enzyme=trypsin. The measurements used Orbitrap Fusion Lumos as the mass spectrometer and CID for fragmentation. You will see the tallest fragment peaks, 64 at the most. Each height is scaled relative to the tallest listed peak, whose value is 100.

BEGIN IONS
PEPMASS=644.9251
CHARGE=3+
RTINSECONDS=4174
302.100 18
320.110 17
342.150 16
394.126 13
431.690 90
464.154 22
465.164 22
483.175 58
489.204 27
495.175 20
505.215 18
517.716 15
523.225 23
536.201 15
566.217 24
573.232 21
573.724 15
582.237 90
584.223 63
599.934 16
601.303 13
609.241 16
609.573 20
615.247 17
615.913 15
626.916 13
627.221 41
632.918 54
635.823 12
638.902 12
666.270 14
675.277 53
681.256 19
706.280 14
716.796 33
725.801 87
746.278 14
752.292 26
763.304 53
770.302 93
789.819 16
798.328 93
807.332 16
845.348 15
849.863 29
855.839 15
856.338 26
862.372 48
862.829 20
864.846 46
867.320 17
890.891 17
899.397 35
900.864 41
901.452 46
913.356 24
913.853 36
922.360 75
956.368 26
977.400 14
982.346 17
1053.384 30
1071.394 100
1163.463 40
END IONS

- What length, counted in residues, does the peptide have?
  17 residues.

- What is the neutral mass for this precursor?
  1931.753 Da, the result of (m/z minus 1.00728) times 3.

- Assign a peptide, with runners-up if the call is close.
  QYANDNGVDGEWTYDDA - confident, 99%

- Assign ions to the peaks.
  320.110 -> y3 +DDA, 483.175 -> y4 +Y, 584.223 -> y5 +T, 770.302 -> y6 +W, 956.368 -> y8 +GE, 1071.394 -> y9 +D, 706.280 -> b6, 763.304 -> b7 +G, 862.372 -> b8 +V, 977.400 -> b9 +D, 1163.463 -> b11 +GE, 302.100 -> y3-H2O, 465.164 -> y4-H2O, 566.217 -> y5-H2O, 752.292 -> y6-H2O, 1053.384 -> y9-H2O, 746.278 -> b7-NH3, 845.348 -> b8-NH3, 394.126 -> int. YDD, 495.175 -> int. TYDD

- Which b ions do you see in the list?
  b6, b7, b8, b9 and b11.

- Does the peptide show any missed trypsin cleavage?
  The peptide contains none.

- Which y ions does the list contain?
  y3, y4, y5, y6, y8 and y9.